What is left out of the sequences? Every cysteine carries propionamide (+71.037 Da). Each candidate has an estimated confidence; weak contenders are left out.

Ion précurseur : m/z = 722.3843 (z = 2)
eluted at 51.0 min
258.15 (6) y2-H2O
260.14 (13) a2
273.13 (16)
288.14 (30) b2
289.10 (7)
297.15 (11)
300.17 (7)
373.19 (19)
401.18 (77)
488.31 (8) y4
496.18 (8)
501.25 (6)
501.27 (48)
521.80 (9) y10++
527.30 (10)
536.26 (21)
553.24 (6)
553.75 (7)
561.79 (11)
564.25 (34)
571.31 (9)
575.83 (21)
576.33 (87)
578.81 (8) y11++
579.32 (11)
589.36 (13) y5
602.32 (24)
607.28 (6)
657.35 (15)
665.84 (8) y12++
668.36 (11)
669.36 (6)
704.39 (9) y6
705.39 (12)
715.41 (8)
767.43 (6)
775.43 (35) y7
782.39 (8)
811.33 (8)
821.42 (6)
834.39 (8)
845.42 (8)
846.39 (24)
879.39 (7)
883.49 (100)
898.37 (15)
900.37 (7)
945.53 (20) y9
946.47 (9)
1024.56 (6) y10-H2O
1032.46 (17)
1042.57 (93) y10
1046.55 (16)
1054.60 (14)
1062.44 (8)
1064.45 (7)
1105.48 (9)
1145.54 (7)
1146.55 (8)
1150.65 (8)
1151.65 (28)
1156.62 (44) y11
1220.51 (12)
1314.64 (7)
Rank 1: LCNPGLADTIVEK
Confidence in the match: 0.99
Mods: only the fixed ones
Formula: C62H106N16O21S
Theoretical neutral mass: 1442.7439 Da
Precursor mass error: +7.0 ppm
Explained intensity: 26%
Bond coverage: 8 of 12
Protein match: Glycogen phosphorylase, brain form (PYGB, P11216)
Protein positions: 495-507
Cleavage: one end was not made by the enzyme
Residues whose order the peaks leave open: G5-L6, I10-K13

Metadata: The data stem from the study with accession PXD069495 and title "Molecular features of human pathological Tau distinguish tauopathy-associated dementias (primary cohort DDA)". Sample origin: Homo sapiens. Sample details: material: cerebral cortex; clinical group: Alzheimer disease; extract: sarkosyl-insoluble fraction. Protein cleavage by trypsin. The experiment used timsTOF Pro as its mass spectrometer.